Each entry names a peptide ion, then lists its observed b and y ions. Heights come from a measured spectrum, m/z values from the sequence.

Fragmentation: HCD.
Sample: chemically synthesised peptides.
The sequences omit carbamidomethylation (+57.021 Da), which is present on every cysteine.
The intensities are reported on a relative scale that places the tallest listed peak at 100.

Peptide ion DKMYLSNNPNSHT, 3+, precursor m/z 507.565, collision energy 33
120.066	13	y1
244.129	16	b2
257.124	18	y2
269.620	4	b4(2+)
278.130	52	y5(2+)
335.151	2	y6(2+)
344.156	16	y3
369.678	2	b6(2+)
375.170	17	b3
458.199	19	y4
483.721	2	b8(2+)
538.233	41	b4
555.252	100	y5
651.317	21	b5
669.295	11	y6
703.330	1	y12(2+)
738.349	9	b6
783.338	3	y7
852.392	9	b7
870.370	4	y8
966.435	3	b8

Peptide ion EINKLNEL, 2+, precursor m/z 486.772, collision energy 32
132.102	100	y1
243.134	97	b2
261.145	11	y2
357.177	32	b3
375.187	8	y3
485.272	21	b4
488.271	7	y4
598.356	17	b5
616.366	24	y5
712.399	26	b6
730.409	81	y6
841.441	12	b7
843.493	4	y7

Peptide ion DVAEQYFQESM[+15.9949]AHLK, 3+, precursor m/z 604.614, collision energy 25
147.113	4	y1
215.103	38	b2
260.197	4	y2
286.140	7	b3
397.256	2	y3
415.182	3	b4
468.293	2	y4
553.769	4	y9(2+)
615.328	1	y5
635.300	11	y10(2+)
699.330	15	y11(2+)
702.360	5	y6
706.304	1	b6
763.851	17	y12(2+)
799.369	100	y13(2+)
831.403	5	y7
959.461	5	y8
1106.530	3	y9
1269.593	2	y10

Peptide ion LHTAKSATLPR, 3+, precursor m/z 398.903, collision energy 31
136.589	1	y2(2+)
175.119	37	y1
243.655	2	y4(2+)
251.150	93	b2
272.172	73	y2
276.169	2	b5(2+)
319.685	4	b6(2+)
352.198	20	b3
355.203	59	b7(2+)
385.256	39	y3
386.737	29	y7(2+)
405.727	3	b8(2+)
422.256	11	y8(2+)
423.235	6	b4
472.780	37	y9(2+)
486.303	100	y4
541.309	17	y10(2+)
551.330	3	b5
557.341	47	y5
644.373	81	y6
772.468	13	y7
843.505	7	y8
944.552	3	y9